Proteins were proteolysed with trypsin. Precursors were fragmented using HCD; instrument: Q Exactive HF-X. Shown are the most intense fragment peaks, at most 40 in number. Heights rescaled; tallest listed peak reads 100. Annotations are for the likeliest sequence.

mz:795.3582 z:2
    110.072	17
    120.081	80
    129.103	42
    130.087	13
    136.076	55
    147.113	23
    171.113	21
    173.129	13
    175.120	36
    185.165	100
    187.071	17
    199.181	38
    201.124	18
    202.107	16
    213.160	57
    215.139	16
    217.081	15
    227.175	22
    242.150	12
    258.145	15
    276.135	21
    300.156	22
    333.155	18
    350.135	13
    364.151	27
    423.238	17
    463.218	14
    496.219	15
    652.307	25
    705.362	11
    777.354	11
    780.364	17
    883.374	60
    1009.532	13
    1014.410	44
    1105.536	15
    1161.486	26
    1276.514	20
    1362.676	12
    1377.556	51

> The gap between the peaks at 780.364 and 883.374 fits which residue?
A difference of 103.010 is observed; it matches cysteine (C), residue mass 103.009.

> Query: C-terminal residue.
It is arginine (R).

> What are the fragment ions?
175.120 = y1+, 423.238 = y3+, 652.307 = y6+, 780.364 = y7+, 883.374 = y8+, 1014.410 = y9+, 1161.486 = y10+, 1276.514 = y11+, 1377.556 = y12+, 213.160 = b2+, 185.165 = a2+, 215.139 = int(IT), 217.081 = int(TD), 364.151 = int(TDF), 120.081 = Imm-F

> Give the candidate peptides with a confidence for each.
VITDFMCQGGDFTR
Chance of being right: 99%
Alternatives: n/a

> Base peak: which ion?
What appears at m/z 185.165 is a2+, namely the first 2 residues (VI), charge 1+, minus CO.

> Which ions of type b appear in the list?
b2.

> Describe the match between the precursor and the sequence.
The calculated m/z equals 795.3580; accordingly, the error equals +0.3 ppm.